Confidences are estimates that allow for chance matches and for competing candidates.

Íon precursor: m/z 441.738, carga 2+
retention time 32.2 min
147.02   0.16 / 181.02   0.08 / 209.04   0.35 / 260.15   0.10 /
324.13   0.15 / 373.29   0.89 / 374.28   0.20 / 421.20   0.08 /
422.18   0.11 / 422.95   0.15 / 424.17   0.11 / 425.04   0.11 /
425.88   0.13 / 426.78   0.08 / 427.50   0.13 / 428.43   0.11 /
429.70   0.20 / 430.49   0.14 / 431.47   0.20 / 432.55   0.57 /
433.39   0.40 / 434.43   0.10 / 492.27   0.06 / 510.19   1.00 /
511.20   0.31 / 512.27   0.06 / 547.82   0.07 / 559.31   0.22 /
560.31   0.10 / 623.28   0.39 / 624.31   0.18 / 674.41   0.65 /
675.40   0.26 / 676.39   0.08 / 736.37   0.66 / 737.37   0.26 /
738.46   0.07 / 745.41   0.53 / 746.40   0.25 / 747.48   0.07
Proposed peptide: HADADILK (0.99)
Molecular formula: C38H63N11O13 | Calculated mass: 881.4607 Da | Organism: Streptococcus agalactiae | Precursor neutral mass: 881.461 Da | Stretches of unproven order: A4-D5
What each peak is: 510.19: b5, 373.29: y3, 736.37: b7, 674.41: y6, 432.55: p-18(2+), 745.41: y7, 623.28: b6, 209.04: b2, 511.20: b5 13C, 675.40: y6 13C, 737.37: b7 13C, 746.40: y7 13C, 559.31: y5, 374.28: y3 13C, 624.31: b6 13C, 147.02: y1, 324.13: b3, 260.15: y2, 560.31: y5 13C, 181.02: a2, 492.27: b5-18

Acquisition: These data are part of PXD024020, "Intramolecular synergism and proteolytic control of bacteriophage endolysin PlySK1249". The study's record names Streptococcus agalactiae FSL S3-026 and Streptococcus dysgalactiae subsp. equisimilis SK1249. Peptidoglycan digests were filtered (5 kDa) and C18-desalted; gel bands and FASP-digested fractions were trypsin-digested. Nano-LC C18 reversed phase, data-dependent HCD on Q Exactive Plus or Orbitrap Fusion. Protease used: trypsin. Fragment masses are of low resolution, good to about 0.5 m/z.